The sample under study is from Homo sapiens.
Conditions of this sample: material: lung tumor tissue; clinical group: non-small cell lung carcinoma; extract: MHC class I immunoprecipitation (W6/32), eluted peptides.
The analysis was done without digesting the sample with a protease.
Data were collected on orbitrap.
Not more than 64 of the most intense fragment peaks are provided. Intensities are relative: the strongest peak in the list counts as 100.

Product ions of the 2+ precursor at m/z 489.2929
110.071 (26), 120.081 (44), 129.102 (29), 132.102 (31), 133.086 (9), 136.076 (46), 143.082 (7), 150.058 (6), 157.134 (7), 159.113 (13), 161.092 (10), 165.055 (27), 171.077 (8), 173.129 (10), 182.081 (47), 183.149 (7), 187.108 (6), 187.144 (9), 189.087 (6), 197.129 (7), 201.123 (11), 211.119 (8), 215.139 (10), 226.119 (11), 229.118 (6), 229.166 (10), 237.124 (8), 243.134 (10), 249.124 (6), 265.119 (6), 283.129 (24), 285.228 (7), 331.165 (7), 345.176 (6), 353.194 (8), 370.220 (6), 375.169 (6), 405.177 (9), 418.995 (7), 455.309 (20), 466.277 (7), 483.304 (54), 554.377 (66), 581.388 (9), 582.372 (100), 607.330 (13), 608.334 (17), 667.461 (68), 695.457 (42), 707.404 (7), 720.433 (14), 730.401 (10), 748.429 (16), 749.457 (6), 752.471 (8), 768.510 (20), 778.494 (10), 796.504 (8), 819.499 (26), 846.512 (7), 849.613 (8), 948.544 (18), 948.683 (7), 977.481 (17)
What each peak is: y1 +Y (182.081) | y2 +T (283.129) | b4 (370.220) | b5 +L (483.304) | b6 +V (582.372) | b7 +L (695.457) | b8 +T (796.504) | y2-H2O (265.119) | b2-NH3 (211.119) | b4-NH3 (353.194) | b5-NH3 (466.277) | b8-H2O (778.494) | a5 (455.309) | a6 (554.377) | a7 (667.461) | a8 (768.510) | Y immonium (136.076)
Peptide matches:
1. ARAALVLTY (very high)
Precursor mass error: +0.7 ppm
Intensity explained: 49%
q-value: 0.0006
Source protein: Extracellular matrix protein 1 (ECM1, Q16610)
Species: Homo sapiens